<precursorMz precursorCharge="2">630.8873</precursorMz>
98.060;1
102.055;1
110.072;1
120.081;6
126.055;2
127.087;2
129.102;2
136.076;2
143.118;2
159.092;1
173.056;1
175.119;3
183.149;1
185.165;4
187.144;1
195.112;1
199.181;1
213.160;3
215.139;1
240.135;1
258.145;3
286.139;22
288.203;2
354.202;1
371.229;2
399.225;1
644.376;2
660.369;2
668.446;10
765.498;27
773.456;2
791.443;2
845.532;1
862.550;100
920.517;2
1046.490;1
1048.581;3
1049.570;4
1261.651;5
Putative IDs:
* GDLLPPPLVLAR [98%]
Formula: C59H101N15O15
Calculated mass: 1259.7602 Da
Matched intensity: 78%
Backbone bonds with an ion: 6 of 11
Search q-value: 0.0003
Observed mass: 1259.760 Da
Stretches of unproven order: G1-D2, P7-A11
Peak assignments: b2 at 173.056, y1 at 175.119, LV-CO internal at 185.165, PP internal at 195.112, LV internal at 213.160, a3 at 258.145, b3 at 286.139, a4 at 371.229, b4 at 399.225, y6 at 668.446, y7 at 765.498, y8-NH3 at 845.532, y8 at 862.550

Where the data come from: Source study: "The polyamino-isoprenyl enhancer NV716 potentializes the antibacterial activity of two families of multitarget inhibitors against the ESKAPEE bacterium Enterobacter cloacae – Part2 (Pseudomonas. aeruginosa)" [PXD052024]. The sample material stems from Pseudomonas aeruginosa BWHPSA046. Conditions of this sample: strain: PAO1; material: total cell lysate; extract: streptavidin enrichment of desthiobiotin-clicked proteins. Protease used: trypsin. The instrument in this experiment was Q Exactive Plus. Peaks come from MaxQuant's processed lists, in which most multiply charged fragments are given as 1+.